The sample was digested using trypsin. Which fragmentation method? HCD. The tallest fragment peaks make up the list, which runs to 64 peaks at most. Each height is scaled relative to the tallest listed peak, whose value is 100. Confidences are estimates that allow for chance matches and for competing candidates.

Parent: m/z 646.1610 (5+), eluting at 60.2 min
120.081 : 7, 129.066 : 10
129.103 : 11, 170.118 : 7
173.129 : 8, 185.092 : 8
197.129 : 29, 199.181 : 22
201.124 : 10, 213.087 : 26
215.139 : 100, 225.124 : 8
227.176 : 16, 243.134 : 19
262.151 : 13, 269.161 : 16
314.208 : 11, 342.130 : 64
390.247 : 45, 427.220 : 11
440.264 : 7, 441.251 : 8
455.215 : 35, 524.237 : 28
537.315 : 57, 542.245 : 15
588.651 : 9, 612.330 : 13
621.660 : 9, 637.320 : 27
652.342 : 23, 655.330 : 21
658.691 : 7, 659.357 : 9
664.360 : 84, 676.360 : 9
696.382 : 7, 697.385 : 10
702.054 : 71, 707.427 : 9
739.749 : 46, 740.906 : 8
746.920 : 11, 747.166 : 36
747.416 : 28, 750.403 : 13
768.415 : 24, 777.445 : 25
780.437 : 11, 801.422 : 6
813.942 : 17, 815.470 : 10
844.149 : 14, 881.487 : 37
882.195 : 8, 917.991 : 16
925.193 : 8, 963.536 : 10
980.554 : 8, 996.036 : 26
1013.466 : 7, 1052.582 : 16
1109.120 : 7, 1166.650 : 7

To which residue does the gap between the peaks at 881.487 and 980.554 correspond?
Observed difference: 99.067. Matching residue: valine (V). Residue mass: 99.068.

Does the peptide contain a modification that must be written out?
Nope.

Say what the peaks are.
390.25 -> y3 +SRK | 652.34 -> y5 +FD | 780.44 -> y6 +K | 881.49 -> y7 +T | 441.25 -> y7++ | 980.55 -> y8 +V | 676.36 -> y11++ +GQW | 813.94 -> y13++ +FK | 588.65 -> y14+++ +H | 917.99 -> y15++ +A | 612.33 -> y15+++ | 996.04 -> y17++ +GV | 664.36 -> y17+++ | 1052.58 -> y18++ +L | 702.05 -> y18+++ | 1109.12 -> y19++ +L | 739.75 -> y19+++ | 777.45 -> y20+++ +L | 844.15 -> y22+++ +SI | 243.13 -> b2 +EI | 455.22 -> b4 +PD | 129.10 -> y1-H2O | 963.54 -> y8-NH3 | 225.12 -> b2-H2O | 215.14 -> a2 | 427.22 -> a4 | 173.13 -> int IS-CO | 185.09 -> int PD-CO | 199.18 -> int IL-CO | 201.12 -> int IS | 213.09 -> int PD | 227.18 -> int IL | 314.21 -> int ISI | 342.13 -> int PDE | 542.25 -> int PDEIS | 655.33 -> int PDEISI | 120.08 -> immonium F

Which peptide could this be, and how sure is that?
#1 EIPDEISILLLGVAHFKGQWVTKFDSRK	0.99

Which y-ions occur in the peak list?
y3, y5, y6, y7, y8, y11, y13, y14, y15, y17, y18, y19, y20 and y22.

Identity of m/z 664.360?
The m/z 664.360 peak is y17+++, meaning the last 17 residues (GVAHFKGQWVTKFDSRK), charge 3+.

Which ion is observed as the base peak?
Assignment for m/z 215.139: a2, i.e. the first 2 residues (EI), charge 1+, minus CO.